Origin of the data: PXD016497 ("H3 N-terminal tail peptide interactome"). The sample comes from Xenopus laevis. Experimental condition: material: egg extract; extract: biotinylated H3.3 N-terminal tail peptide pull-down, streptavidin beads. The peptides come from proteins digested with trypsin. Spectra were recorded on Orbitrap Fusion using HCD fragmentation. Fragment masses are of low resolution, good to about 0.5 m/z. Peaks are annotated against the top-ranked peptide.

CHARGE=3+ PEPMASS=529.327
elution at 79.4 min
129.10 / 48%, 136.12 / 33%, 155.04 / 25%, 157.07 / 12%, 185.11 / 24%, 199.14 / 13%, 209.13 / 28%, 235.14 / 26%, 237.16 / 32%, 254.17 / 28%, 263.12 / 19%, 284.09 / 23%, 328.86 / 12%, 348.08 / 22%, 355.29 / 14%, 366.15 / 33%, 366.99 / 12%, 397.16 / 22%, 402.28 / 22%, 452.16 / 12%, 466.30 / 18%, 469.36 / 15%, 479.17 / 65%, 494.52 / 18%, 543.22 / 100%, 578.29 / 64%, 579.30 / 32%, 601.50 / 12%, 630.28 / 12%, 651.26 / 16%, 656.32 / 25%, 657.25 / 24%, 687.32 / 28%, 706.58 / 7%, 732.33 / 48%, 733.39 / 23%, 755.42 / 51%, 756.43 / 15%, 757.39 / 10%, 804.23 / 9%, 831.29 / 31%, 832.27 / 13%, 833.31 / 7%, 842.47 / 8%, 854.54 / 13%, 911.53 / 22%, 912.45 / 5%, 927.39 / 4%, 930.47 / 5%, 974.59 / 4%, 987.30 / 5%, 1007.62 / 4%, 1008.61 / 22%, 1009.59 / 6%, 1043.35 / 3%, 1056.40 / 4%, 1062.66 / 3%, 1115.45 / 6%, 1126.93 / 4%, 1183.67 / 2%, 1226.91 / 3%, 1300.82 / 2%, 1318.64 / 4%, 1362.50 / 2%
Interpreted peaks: 543.22 y5+, 656.32 y6+ +L, 328.86 y6++, 755.42 y7+ +V, 854.54 y8+ +V, 911.53 y9+ +G, 1008.61 y10+ +P, 237.16 b2+ +HV, 366.15 b3+ +E, 479.17 b4+ +L, 578.29 b5+ +V, 732.33 b7+ +PG, 831.29 b8+ +V, 930.47 b9+ +V, 129.10 y1-H2O+, 348.08 b3-H2O+, 209.13 a2+, 366.99 b3+ M+1, 579.30 b5+ M+1, 733.39 b7+ M+1, 756.43 y7+ M+1, 832.27 b8+ M+1, 1009.59 y10+ M+1
Ranked matches: {"HVELVPGVVLPSVLK": 0.99}
Modifications: none; Matched intensity: 59%; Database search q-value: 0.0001; Precursor neutral mass: 1584.959 Da; Order not fixed by the main ion series: H1-V2, P11-K15